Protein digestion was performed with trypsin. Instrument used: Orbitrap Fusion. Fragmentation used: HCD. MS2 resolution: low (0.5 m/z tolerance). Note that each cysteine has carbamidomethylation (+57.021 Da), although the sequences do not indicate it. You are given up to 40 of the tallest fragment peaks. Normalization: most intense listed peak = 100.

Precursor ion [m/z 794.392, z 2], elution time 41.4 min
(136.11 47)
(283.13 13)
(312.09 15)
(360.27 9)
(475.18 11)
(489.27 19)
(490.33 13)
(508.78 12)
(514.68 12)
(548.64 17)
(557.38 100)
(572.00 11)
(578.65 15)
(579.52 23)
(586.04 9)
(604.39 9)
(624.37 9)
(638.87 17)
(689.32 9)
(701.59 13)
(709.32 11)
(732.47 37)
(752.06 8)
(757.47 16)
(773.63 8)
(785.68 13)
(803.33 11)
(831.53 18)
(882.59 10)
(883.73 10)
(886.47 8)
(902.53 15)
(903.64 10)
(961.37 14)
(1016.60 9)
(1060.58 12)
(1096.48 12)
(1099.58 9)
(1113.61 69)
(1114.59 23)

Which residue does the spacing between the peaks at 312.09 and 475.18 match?
The distance between the peaks is 163.09, which fits the residue mass of tyrosine (Y), 163.06.

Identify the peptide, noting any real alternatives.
{"[Gln->pyro-Glu]-QVTYPNAVKDEQGR": 0.99}

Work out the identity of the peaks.
136.11 -> imm. Y | 312.09 -> b3 | 360.27 -> y3 | 475.18 -> b4 | 489.27 -> y4 | 508.78 -> y9²⁺ | 557.38 -> y10²⁺ | 604.39 -> y5 | 638.87 -> y11²⁺ | 689.32 -> y12²⁺ | 732.47 -> y6 | 757.47 -> b7 | 785.68 -> precursor-H2O²⁺ | 831.53 -> y7 | 902.53 -> y8 | 903.64 -> y8 M+1 | 1016.60 -> y9 | 1099.58 -> b10 | 1113.61 -> y10 | 1114.59 -> y10 M+1

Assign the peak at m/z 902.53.
m/z 902.53 is identified as y8, representing the last 8 residues (AVKDEQGR), charge 1+.